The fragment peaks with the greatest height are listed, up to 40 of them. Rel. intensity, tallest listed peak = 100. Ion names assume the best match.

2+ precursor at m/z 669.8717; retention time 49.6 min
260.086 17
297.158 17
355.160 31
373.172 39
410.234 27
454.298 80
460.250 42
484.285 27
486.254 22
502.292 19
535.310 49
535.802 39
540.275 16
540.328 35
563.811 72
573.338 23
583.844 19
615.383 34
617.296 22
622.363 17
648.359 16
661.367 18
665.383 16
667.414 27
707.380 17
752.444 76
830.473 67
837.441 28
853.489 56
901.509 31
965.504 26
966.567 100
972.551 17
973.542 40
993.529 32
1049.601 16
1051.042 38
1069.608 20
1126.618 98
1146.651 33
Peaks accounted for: [(502.292, "y4+"), (615.383, "y5+ +I"), (752.444, "y6+ +H"), (853.489, "y7+ +T"), (966.567, "y8+ +L"), (540.328, "y9++ +L"), (583.844, "y10++ +S"), (260.086, "b2+ +(cam)-DS"), (373.172, "b3+ +L"), (486.254, "b4+ +L"), (837.441, "b7+ +THI"), (965.504, "b8+ +Q"), (540.275, "b9++ +N"), (484.285, "y4-H2O+"), (355.160, "b3-H2O+")]
Candidate: (cam)-DSLLTHIQNLK [0.75]; D(cam)SLLTHIQNLK [0.15]
The doubt is over which residue is modified.
Taxon: Homo sapiens | Neutral mass: 1337.729 Da

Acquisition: The origin of the sample is Homo sapiens. Conditions of this sample: strain: FreeStyle 293-F; material: cells; treatment: vehicle (DMSO); time: 10 min. Digestion enzyme: trypsin.